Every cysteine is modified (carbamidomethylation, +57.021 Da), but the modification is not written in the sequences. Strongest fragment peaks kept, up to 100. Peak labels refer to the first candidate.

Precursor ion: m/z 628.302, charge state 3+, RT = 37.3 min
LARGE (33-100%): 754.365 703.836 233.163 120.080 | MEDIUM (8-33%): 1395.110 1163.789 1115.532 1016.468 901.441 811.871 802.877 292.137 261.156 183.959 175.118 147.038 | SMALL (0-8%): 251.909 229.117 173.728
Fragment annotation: 175.118: y1+, 754.365: y6+, 901.441: y7+, 1016.468: y8+, 1115.532: y9+, 703.836: y12++, 811.871: y14++, 261.156: b2+, 802.877: y14-H2O++, 233.163: a2+, 229.117: int. ID, 292.137: int. PGH, 120.080: Imm-F
Candidate peptides:
1. FIDTPGHVDFTYEVSR	strong, 90%
Mods: none
Calculated mass: 1881.8897 Da
Intensity explained: 89%
Backbone bonds with an ion: 7 of 15
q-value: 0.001
Neutral mass: 1881.884 Da
Termini: one end was not made by the enzyme
Order not fixed by the main ion series: F1-I2, D3-T4, P5-H7, T11-S15

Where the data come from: Digestion of the proteins employed trypsin. Instrument = Orbitrap Exploris 480; fragmentation = HCD.